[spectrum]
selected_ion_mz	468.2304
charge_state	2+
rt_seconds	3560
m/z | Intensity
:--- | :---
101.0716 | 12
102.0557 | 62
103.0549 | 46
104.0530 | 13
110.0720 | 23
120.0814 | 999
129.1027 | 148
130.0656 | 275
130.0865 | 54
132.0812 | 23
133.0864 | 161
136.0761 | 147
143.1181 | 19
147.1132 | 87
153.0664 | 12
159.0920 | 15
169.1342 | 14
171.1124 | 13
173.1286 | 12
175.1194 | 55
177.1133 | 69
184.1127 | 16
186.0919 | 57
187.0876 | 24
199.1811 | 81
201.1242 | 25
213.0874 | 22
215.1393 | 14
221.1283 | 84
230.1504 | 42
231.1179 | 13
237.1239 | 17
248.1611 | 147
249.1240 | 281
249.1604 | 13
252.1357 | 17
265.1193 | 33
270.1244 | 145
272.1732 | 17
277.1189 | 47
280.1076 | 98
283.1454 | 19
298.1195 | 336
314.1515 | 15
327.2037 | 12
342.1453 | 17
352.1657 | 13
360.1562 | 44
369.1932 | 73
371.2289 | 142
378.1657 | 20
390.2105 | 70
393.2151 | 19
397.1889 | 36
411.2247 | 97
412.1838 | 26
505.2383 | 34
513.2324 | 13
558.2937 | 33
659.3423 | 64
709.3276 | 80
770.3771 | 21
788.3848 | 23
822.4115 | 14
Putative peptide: FETFYTK
Est. probability: 99%
Modifications: none; Elemental formula: C46H62N8O13; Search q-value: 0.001; Protein match: Photosystem II D2 protein (psbD, P56761); Protein's organism: Arabidopsis thaliana; Neutral mass: 934.446 Da; Termini: one end was not made by the enzyme
Peak assignments: 147.1132: y1, 248.1611: y2, 411.2247: y3, 558.2937: y4, 659.3423: y5, 788.3848: y6, 277.1189: b2, 378.1657: b3, 129.1027: y1-H2O, 130.0865: y1-NH3, 230.1504: y2-H2O, 393.2151: y3-H2O, 770.3771: y6-H2O, 360.1562: b3-H2O, 249.1240: a2, 237.1239: int. YT-CO, 265.1193: int. YT, 513.2324: int. TFYT, 102.0557: immonium E, 120.0814: immonium F, 136.0761: immonium Y

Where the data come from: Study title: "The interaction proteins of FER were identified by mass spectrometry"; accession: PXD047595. Taxonomy: Arabidopsis thaliana. Immunoprecipitation-mass spectrometry was used to identify proteins interacting with the receptor-like kinase FERONIA in Arabidopsis, using FER-GFP transgenic plants. A control pull-down was compared with FER-GFP pull-downs at 0 h and 6 h. Conditions of this sample: genotype: FER-GFP transgenic; treatment: FER-GFP pull-down. Digestion: trypsin. Mass spectrometer Q Exactive Plus, fragmentation HCD.